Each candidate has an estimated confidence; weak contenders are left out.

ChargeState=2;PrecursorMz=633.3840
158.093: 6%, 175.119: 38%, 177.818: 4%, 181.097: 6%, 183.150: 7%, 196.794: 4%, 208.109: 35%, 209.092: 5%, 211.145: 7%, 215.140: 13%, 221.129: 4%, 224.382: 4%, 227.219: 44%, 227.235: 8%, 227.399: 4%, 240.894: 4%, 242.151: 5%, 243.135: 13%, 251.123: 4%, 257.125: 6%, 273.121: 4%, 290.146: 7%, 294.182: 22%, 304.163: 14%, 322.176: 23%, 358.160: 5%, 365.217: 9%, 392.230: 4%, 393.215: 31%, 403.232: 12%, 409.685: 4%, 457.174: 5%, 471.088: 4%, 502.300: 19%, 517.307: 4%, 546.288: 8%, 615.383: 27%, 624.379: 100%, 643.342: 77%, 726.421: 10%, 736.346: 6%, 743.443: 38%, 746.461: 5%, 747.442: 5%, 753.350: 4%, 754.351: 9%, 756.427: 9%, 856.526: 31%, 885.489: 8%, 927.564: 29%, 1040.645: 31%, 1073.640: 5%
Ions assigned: y1 = 175.119, y2 = 290.146, y3 = 403.232, y4 = 502.300, y5 = 615.383, y6 = 743.443, y7 = 856.526, y8 = 927.564, y9 = 1040.645, y1-NH3 = 158.093, y2-NH3 = 273.121, y6-NH3 = 726.421, b2-H2O = 208.109, b2-NH3 = 209.092, b3-NH3 = 322.176, b4-H2O = 392.230, b4-NH3 = 393.215, b7-H2O = 746.461, b7-NH3 = 747.442, b10-H2O = 1073.640, p-H2O++ = 624.379, internal PI-CO = 183.150, internal PI = 211.145, internal LQ = 242.151
Possible peptides: {"QPIALQLVLDR": 0.99}
PTMs: none
Theoretical neutral mass: 1264.7503 Da
Precursor mass error: +2.5 ppm
Intensity explained: 61%
Backbone bonds with an ion: 9 of 10
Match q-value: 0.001
Measured neutral mass: 1264.753 Da
Cleavage: one end was not made by the enzyme
Residues whose order the peaks leave open: Q1-P2

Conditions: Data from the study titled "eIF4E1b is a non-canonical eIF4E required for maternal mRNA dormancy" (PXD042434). The sample was prepared from Danio rerio. The study asks how the germline-specific cap-binding protein eIF4E1b stores and represses maternal mRNAs in zebrafish. Interaction partners were identified by anti-GFP immunoprecipitation with mass spectrometry from oocytes and embryos expressing GFP-tagged eIF4E1b or eIF4E1c, with wild-type lysates as bead controls. TMT proteomics of embryo stages and proteomics of mutant gonads were also performed. Enzymatic digestion was performed using trypsin. Fragmentation | HCD.